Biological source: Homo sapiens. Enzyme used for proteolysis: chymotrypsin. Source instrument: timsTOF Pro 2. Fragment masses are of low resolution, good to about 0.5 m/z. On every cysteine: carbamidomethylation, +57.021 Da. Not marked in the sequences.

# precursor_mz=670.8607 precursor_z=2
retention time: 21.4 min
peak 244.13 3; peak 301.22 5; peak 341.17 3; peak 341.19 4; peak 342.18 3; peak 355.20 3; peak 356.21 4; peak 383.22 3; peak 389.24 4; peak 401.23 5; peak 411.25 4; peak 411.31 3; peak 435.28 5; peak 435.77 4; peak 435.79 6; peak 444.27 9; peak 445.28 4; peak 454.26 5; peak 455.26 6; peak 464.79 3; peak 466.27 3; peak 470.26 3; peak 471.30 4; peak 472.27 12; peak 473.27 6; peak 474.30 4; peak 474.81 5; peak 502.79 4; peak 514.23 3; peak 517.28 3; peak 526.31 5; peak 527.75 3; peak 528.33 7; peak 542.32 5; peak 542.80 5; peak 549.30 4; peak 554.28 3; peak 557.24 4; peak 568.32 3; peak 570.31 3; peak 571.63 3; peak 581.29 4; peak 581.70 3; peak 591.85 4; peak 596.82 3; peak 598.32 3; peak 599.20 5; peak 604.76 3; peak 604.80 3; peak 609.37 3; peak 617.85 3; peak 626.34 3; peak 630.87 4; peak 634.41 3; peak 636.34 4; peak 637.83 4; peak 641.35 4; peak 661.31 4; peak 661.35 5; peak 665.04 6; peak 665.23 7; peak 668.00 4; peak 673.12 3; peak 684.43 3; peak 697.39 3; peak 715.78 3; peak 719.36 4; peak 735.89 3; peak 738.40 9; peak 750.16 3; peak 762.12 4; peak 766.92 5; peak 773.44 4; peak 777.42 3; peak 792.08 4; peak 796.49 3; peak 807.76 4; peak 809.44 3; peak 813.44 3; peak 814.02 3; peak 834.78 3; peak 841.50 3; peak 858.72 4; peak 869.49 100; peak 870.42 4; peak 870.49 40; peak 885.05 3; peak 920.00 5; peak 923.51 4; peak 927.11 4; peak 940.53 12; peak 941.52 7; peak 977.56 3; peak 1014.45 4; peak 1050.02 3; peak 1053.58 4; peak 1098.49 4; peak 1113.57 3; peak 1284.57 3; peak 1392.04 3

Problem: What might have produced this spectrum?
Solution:
1. GTELAPVRQQEL | almost certain

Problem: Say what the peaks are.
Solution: 389.24 -> y3 | 517.28 -> y4 | 869.49 -> y7 | 940.53 -> y8 | 1053.58 -> y9 | 401.23 -> b4 | 472.27 -> b5 | 923.51 -> y8-NH3 | 383.22 -> b4-H2O | 454.26 -> b5-H2O | 444.27 -> a5 | 870.42 -> y7 isotope | 941.52 -> y8 isotope